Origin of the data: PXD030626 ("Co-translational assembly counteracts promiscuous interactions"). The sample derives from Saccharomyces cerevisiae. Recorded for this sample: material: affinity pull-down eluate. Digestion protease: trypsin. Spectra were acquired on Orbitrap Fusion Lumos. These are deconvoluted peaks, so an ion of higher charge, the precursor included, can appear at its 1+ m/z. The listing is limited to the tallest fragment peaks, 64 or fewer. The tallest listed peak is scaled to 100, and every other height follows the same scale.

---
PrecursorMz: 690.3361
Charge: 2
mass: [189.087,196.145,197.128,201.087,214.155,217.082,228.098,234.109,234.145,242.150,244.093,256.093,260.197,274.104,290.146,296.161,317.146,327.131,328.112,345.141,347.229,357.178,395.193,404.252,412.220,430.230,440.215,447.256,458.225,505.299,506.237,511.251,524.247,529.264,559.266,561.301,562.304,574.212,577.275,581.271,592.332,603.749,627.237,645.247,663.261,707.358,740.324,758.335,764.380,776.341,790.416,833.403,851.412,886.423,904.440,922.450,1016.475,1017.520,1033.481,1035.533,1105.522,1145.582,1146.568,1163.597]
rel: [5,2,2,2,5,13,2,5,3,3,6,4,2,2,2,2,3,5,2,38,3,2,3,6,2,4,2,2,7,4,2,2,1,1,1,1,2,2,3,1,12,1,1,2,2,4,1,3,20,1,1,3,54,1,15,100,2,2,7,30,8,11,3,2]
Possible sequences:
  TDQIASGDSTGSIK: near certain
Molecular formula: C55H94N16O25; Calculated monoisotopic mass: 1378.6576 Da; Precursor mass error: +0.0 ppm; Intensity explained: 83%; Bond coverage: 11 of 13; Protein match: U3 small nucleolar RNA-associated protein 4 (UTP4, Q06679); Protein positions: 250-263; Order not fixed by the main ion series: T1-D2, I13-K14
Peaks accounted for: 260.197 = y2 +IK; 347.229 = y3 +S; 404.252 = y4 +G; 505.299 = y5 +T; 592.332 = y6 +S; 707.358 = y7 +D; 764.380 = y8 +G; 851.412 = y9 +S; 922.450 = y10 +A; 1035.533 = y11 +I; 1163.597 = y12 +Q; 217.082 = b2 +TD; 345.141 = b3 +Q; 458.225 = b4 +I; 529.264 = b5 +A; 833.403 = y9-H2O; 904.440 = y10-H2O; 1017.520 = y11-H2O; 1145.582 = y12-H2O; 1146.568 = y12-NH3; 327.131 = b3-H2O; 328.112 = b3-NH3; 440.215 = b4-H2O; 511.251 = b5-H2O; 189.087 = a2; 317.146 = a3; 430.230 = a4; 214.155 = internal QI-CO; 242.150 = internal QI; 244.093 = internal DQ; 357.178 = internal DQI